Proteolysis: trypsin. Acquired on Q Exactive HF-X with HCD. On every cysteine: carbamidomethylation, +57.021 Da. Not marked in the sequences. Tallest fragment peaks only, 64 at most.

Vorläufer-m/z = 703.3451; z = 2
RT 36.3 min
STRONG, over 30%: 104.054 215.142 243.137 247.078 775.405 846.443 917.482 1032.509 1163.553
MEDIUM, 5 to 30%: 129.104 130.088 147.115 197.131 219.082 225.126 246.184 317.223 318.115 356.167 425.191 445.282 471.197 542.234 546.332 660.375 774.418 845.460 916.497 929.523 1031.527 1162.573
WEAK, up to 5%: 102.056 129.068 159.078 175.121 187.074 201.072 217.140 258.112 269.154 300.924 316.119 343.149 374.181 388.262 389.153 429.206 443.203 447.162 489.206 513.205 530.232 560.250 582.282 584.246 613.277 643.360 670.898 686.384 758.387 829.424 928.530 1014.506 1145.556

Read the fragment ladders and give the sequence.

The precursor at m/z 703.3451, charge 2+, has a neutral mass of 1404.676 Da.

y series, read from the C-terminus, starting from water plus a proton (19.018):
y1 147.115: +128.097 = K
y2 246.184: +99.069 = V
y3 317.223: +71.039 = A
y4 388.262: +71.039 = A
y5 445.282: +57.020 = G
y6 546.332: +101.050 = T
y7 660.375: +114.043 = N
y8 775.405: +115.030 = perhaps D
y9 846.443: +71.038 = A
y10 917.482: +71.039 = A
y11 1032.509: +115.027 = D
y12 1163.553: +131.044 = M
Gap between the last y ion and the whole peptide (MH+): 242.13 = a mass that would fit E + L/I, or K + N

b ions read from the N-terminal end; the starting point is a proton (1.007):
b2 243.137: +242.130 = a mass that would fit E + L/I, or K + N
b3 374.181: +131.044 = M
b4 489.206: +115.025 = D
b5 560.250: +71.044 = A

Reading, N- to C-terminus: <242.130>MDAA<115.030>NTGAAVK (unresolved stretches are given as masses).

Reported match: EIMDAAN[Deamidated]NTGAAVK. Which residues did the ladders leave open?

242.130: EI, 242.127 by calculation
115.030: N[Deamidated], 115.027 by calculation
Calculated mass 1404.655 Da; observed 1404.676 Da.

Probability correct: 0.95
Peak labels:
- 215.142: a2
- 243.137: b2
- 846.443: y9
- 1032.509: y11
- 1163.553: y12
- 247.078: MD internal
- 104.054: imm M
- 775.405: y8
- 917.482: y10
- 471.197: b4-H2O
- 660.375: y7
- 318.115: MDA internal
- 147.115: y1
- 225.126: b2-H2O
- 445.282: y5
- 317.223: y3
- 356.167: b3-H2O
- 546.332: y6
- 542.234: b5-H2O
- 246.184: y2
- 219.082: MD-CO internal
- 130.088: y1-NH3
- 129.104: y1-H2O
- 489.206: b4
- 129.068: GA internal
- 187.074: DA internal
- 388.262: y4
- 389.153: MDAA internal
- 1014.506: y11-H2O
- 829.424: y9-NH3
- 258.112: DAA internal
- 582.282: y12²⁺
- 560.250: b5
- 159.078: TG internal
- 374.181: b3
- 102.056: a1
- 613.277: b6-H2O